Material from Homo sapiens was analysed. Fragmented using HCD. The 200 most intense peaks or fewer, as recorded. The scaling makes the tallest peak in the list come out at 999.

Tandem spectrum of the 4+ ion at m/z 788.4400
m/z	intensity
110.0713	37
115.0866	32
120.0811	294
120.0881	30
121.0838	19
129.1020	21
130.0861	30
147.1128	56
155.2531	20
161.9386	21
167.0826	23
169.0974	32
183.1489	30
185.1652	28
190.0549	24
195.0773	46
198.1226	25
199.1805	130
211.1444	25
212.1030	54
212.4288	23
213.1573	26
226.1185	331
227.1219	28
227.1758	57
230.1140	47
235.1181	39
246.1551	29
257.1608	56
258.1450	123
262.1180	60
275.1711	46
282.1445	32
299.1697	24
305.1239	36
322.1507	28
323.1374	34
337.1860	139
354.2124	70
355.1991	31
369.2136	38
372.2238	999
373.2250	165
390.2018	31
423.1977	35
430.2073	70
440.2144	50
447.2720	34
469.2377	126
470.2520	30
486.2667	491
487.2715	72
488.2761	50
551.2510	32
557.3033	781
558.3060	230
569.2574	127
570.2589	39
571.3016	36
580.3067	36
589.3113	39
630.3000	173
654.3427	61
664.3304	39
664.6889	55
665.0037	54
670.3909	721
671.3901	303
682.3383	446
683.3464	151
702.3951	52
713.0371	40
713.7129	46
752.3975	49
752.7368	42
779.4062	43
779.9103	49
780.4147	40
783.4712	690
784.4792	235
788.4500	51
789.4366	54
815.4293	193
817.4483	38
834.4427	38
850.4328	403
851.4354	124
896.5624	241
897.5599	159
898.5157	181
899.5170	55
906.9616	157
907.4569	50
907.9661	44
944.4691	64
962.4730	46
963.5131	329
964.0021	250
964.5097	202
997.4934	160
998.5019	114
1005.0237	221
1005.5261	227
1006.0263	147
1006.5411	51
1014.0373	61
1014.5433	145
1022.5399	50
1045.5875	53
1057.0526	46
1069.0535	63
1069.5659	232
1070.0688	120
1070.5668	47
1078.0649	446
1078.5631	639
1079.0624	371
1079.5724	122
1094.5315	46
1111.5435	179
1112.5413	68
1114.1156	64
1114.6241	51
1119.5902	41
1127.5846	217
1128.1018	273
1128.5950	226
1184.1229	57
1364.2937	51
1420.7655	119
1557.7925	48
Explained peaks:
imm. H 110.0713
imm. F 120.0811
imm. F+i 121.0838
y1-H2O 129.1020
y1-NH3 130.0861
y1 147.1128
int(PA) 169.0974
int(LP-CO) 183.1489
int(PQ-CO) 198.1226
int(LL-CO) 199.1805
int(LP) 211.1444
int(NP) 212.1030
int(PQ) 226.1185
int(PQ)+i 227.1219
int(LL) 227.1758
int(TQ) 230.1140
int(HP) 235.1181
y2-H2O 257.1608
y2-NH3 258.1450
int(FN) 262.1180
y2 275.1711
b3 282.1445
int(LAN) 299.1697
int(HPS) 322.1507
y3-H2O 354.2124
y3-NH3 355.1991
int(PSAI) 369.2136
y3 372.2238
y3+i 373.2250
int(PAFN) 430.2073
b5 440.2144
int(PIVH) 447.2720
y4-NH3 469.2377
y4 486.2667
y4+i 487.2715
y4+2i 488.2761
b6-H2O 551.2510
y5 557.3033
y5+i 558.3060
b6 569.2574
b6+i 570.2589
a7 654.3427
b7-H2O 664.3304
y6 670.3909
y6+i 671.3901
b7 682.3383
b7+i 683.3464
b8 779.4062
b8+i 780.4147
y7 783.4712
y7+i 784.4792
b9 850.4328
b9+i 851.4354
y8 896.5624
y8+i 897.5599
b18(2+) 906.9616
b18(2+)+i 907.4569
b18(2+)+2i 907.9661
b19(2+) 963.5131
b10 997.4934
b10+i 998.5019
b20-H2O(2+) 1005.0237
b20-H2O(2+)+i 1005.5261
b20-H2O(2+)+2i 1006.0263
b20(2+) 1014.0373
b20(2+)+i 1014.5433
b21-H2O(2+) 1069.0535
b21-NH3(2+) 1069.5659
b21-NH3(2+)+i 1070.0688
b21-NH3(2+)+2i 1070.5668
b21(2+) 1078.0649
b21(2+)+i 1078.5631
b21(2+)+2i 1079.0624
b21(2+)+3i 1079.5724
b11-NH3 1094.5315
b11 1111.5435
b11+i 1112.5413
b22(2+) 1127.5846
b23(2+) 1184.1229
b14 1420.7655
b15 1557.7925
Interpretation: PPSGTELPAFNPIVHPSAITQVLLLANPQK at M+1 0.90
Modified residues: none
Chemical formula: C145H233N37O41
Calculated mass: 3148.7285 Da
Intensity explained: 80%
Backbone bonds with an ion: 22 of 29
Organism: Homo sapiens
Order not shown by the fragments: P1-S3, G4-T5, P12-V14, P16-A18